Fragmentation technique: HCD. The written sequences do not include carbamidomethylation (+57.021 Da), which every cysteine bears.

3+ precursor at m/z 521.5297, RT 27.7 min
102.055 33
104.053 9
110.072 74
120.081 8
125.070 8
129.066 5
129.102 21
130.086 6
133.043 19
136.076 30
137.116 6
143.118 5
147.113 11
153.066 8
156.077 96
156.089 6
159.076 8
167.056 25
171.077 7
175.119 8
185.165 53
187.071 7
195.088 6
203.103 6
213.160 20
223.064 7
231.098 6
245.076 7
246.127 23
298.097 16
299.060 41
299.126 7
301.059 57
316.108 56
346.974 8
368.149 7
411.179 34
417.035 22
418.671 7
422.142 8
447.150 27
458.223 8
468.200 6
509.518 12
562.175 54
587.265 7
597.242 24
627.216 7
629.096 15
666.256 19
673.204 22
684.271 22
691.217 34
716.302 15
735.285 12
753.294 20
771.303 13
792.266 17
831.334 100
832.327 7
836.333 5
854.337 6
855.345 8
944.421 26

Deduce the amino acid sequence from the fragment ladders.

Precursor m/z 521.5297 at 3+ works out to 1561.567 Da neutral mass.

Here is the y series, read from the C-terminus and starting from water plus a proton (19.018):
y1 156.077: +137.059 = H
y2 316.108: +160.031 = C(+57.02)
y3 447.150: +131.042 = M
y4 562.175: +115.025 = D
y5 691.217: +129.042 = E
y6 792.266: +101.049 = T
From the final y ion to the whole peptide (MH+): 770.31 = residues not identified by this step

The b ladder begins at 1.007 (a proton) and is read from the N-terminus:
b(n) 411.179: +410.172 = residues not identified by this step
b(n) 468.200: +57.021 = G
b(n) 597.242: +129.042 = E
b(n) 684.271: +87.029 = S
b(n) 771.303: +87.032 = S

That gives [410.172 Da]GESSTEDMCH; these steps do not settle the rest.

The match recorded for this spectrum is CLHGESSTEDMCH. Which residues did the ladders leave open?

410.172: C[+57.0215]LH, 410.174 by calculation
Calculated mass 1561.560 Da; observed 1561.567 Da.

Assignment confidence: 0.99
Ions assigned: {"102.06": "imm(E)", "104.05": "imm(M)", "110.07": "imm(H)", "133.04": "a1", "156.08": "y1", "159.08": "internal-GE-CO", "187.07": "internal-GE", "195.09": "internal-HG", "203.10": "internal-TE-CO", "231.10": "internal-TE", "245.08": "internal-ED", "246.13": "a2", "298.10": "y2-H2O", "299.13": "b5++", "316.11": "y2", "411.18": "b3", "447.15": "y3", "468.20": "b4", "562.18": "y4", "597.24": "b5", "666.26": "b6-H2O", "673.20": "y5-H2O", "684.27": "b6", "691.22": "y5", "753.29": "b7-H2O", "771.30": "b7", "792.27": "y6", "854.34": "b8-H2O"}